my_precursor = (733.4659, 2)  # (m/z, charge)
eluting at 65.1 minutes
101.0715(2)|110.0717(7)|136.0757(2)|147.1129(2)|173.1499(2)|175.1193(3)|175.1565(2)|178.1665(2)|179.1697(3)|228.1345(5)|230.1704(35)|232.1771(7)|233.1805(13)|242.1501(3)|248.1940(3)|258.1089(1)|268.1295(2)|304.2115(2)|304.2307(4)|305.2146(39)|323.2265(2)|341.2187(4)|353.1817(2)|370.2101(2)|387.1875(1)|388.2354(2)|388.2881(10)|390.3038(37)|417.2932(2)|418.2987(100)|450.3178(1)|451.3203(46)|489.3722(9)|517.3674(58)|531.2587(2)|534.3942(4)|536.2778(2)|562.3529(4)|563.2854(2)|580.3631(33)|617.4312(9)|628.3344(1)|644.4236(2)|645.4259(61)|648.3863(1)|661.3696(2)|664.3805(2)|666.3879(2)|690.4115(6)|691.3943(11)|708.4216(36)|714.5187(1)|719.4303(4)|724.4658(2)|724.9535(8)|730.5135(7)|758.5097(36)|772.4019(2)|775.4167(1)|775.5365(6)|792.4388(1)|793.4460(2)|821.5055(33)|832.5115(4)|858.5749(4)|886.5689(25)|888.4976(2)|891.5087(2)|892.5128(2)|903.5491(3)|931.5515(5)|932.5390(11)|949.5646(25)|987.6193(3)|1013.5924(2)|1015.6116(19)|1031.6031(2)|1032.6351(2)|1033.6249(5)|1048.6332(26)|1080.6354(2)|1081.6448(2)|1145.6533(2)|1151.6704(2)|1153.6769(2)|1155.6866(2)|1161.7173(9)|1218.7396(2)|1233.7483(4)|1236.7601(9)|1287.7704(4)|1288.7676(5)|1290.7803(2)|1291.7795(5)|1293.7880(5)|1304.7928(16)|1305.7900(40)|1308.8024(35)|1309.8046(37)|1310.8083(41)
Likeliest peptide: (tmtpro)-LVQLQEK(tmtpro)
P(correct): 50%
Other candidates: (tmtpro)-IVQLQEK(tmtpro) (45%)
These differ only by I and L, which have the same mass.
Precursor neutral mass: 1464.917 Da
Peak annotations, assuming the first: 101.0715 [imm(Q)], 228.1345 [int. VQ], 242.1501 [int. QL], 258.1089 [int. QE], 305.2146 [cleaved tag], 341.2187 [int. VQL], 370.2101 [int. QLQ], 390.3038 [a1], 418.2987 [b1], 451.3203 [y1], 489.3722 [a2], 517.3674 [b2], 562.3529 [y2-H2O], 580.3631 [y2], 617.4312 [a3], 645.4259 [b3], 690.4115 [y3-H2O], 691.3943 [y3-NH3], 708.4216 [y3], 724.4658 [precursor-H2O^2], 724.9535 [precursor-NH3^2], 730.5135 [a4], 758.5097 [b4], 821.5055 [y4], 858.5749 [a5], 886.5689 [b5], 931.5515 [y5-H2O], 932.5390 [y5-NH3], 949.5646 [y5], 987.6193 [a6], 1015.6116 [b6], 1031.6031 [y6-NH3], 1048.6332 [y6]

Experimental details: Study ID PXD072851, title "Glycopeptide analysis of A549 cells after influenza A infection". Conditions of this sample: organism: Homo sapiens; influenza A virus; strain: A549; material: cells; fraction: F14. Proteolytic enzyme: trypsin. How were the ions fragmented? By HCD.